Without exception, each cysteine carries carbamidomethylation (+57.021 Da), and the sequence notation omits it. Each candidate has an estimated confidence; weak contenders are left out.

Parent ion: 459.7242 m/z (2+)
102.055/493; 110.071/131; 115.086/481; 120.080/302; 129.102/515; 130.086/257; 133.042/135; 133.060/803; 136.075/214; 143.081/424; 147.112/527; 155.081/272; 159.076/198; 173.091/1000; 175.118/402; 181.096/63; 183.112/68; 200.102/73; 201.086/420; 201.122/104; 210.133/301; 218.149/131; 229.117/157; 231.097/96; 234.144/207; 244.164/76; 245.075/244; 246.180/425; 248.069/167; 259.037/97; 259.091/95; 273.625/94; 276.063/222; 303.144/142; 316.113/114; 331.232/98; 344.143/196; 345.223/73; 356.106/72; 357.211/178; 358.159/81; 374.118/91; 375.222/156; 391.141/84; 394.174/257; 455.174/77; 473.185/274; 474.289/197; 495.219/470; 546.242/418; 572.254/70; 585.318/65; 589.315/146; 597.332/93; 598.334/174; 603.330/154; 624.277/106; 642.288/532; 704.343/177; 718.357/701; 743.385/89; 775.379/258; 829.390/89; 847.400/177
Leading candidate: AEDEVEVK
How sure: 99%
Bond coverage: 7 of 7
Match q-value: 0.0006
Neutral mass: 917.434 Da
Fragment assignments: 102.055 immonium E | 129.102 y_1-H2O | 130.086 y_1-NH3 | 147.112 y_1 | 173.091 a_2 | 201.086 b_2 | 246.180 y_2 | 316.113 b_3 | 344.143 DEV internal | 356.106 EDE-H2O internal | 357.211 y_3-H2O | 358.159 EVE internal | 374.118 EDE internal | 375.222 y_3 | 473.185 EDEV internal | 474.289 y_4 | 585.318 y_5-H2O | 603.330 y_5 | 718.357 y_6 | 829.390 y_7-H2O | 847.400 y_7

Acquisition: The sample was obtained from Actinia fragacea. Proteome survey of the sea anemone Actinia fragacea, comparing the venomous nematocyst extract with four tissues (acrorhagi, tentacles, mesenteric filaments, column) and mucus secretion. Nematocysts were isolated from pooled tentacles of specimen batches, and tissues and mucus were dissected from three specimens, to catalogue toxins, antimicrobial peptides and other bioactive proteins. The sample: extract: SDT buffer protein extract, trypsin digest. Proteins were proteolysed with trypsin. The mass spectrometer was Q Exactive HF.